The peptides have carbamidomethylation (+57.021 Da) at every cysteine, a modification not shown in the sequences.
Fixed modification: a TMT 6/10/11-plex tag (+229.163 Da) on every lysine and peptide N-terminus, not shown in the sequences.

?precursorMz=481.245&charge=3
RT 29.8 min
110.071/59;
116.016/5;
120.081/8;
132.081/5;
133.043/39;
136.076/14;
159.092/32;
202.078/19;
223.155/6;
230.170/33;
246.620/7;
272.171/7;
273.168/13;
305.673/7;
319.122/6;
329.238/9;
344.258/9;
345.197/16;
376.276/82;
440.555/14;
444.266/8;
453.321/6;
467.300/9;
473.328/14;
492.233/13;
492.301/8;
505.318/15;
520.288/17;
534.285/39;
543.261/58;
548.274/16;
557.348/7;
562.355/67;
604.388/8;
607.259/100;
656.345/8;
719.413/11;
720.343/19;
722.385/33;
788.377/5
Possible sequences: {"DM[Oxidation]DLCWK": "confident"}
Formula: C57[13C]8H102N12[15N]2O18S2
Theoretical neutral mass: 1440.7147 Da
Matched intensity: 60%
Backbone bonds with an ion: 6 of 6
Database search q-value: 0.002
Assignments:
133.043 → imm. C(cam)
159.092 → imm. W
230.170 → tag ion
273.168 → y2-NH3 2+
345.197 → b1
376.276 → y1
492.233 → b2
543.261 → b3-CH4SO
562.355 → y2
607.259 → b3
656.345 → b4-CH4SO
720.343 → b4
722.385 → y3

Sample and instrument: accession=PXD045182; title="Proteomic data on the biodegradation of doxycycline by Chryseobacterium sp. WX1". The sample is from Chryseobacterium sp. P567. Recorded for this sample: strain: WX1; material: cells; time: 24 h; medium: doxycycline degradation medium. The proteins had been digested by trypsin. Instrument = Orbitrap Exploris 480; fragmentation = HCD.